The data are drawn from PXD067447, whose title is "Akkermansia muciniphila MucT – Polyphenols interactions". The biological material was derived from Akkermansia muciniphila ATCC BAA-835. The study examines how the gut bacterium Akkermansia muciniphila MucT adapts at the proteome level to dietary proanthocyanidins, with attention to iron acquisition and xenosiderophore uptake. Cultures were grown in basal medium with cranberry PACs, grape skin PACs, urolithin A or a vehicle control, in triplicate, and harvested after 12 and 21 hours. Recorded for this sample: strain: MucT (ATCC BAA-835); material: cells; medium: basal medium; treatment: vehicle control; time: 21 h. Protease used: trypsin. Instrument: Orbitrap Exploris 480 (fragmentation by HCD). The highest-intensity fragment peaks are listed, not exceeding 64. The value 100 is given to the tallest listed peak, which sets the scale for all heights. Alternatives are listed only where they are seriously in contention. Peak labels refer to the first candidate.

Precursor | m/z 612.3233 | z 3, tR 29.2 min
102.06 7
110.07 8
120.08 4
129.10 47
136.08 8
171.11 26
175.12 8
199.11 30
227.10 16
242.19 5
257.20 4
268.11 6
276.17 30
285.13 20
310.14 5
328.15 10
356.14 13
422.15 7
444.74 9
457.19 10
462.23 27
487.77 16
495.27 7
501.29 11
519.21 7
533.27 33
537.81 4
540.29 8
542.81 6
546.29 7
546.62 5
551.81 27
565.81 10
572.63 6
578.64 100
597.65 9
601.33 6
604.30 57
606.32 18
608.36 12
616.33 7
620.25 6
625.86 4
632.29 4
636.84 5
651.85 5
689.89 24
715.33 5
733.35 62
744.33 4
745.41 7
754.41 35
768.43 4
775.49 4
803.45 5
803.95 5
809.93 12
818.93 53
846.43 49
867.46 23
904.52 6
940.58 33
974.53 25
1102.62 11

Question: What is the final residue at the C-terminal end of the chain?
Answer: Arginine (R)

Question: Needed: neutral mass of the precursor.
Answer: 1833.948 Da, from (m/z − 1.00728) × 3.

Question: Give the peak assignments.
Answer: 102.06 -> immonium E | 136.08 -> immonium Y | 171.11 -> a2 | 175.12 -> y1 | 199.11 -> b2 | 227.10 -> int(PE) | 242.19 -> int(LK) | 257.20 -> int(KK) | 276.17 -> y2 | 310.14 -> b3-H2O | 328.15 -> b3 | 356.14 -> int(PEE) | 422.15 -> int(EEY) | 457.19 -> b4 | 462.23 -> y4 | 487.77 -> y9++ | 495.27 -> b8++ | 519.21 -> int(PEEY) | 533.27 -> y5 | 542.81 -> b9-H2O++ | 546.29 -> y14+++ | 551.81 -> b9++ | 578.64 -> y15+++ | 604.30 -> y6 | 606.32 -> prec-H2O+++ | 608.36 -> y11++ | 616.33 -> b10++ | 620.25 -> b5 | 632.29 -> int(PEEYL) | 651.85 -> b11++ | 689.89 -> y12++ | 715.33 -> b6-H2O | 733.35 -> b6 | 745.41 -> y13-H2O++ | 754.41 -> y13++ | 809.93 -> y14-H2O++ | 818.93 -> y14++ | 846.43 -> y8 | 867.46 -> y15++ | 974.53 -> y9 | 1102.62 -> b9

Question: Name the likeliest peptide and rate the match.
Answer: TPEEYLKKLEAAGETR
ID confidence: 0.99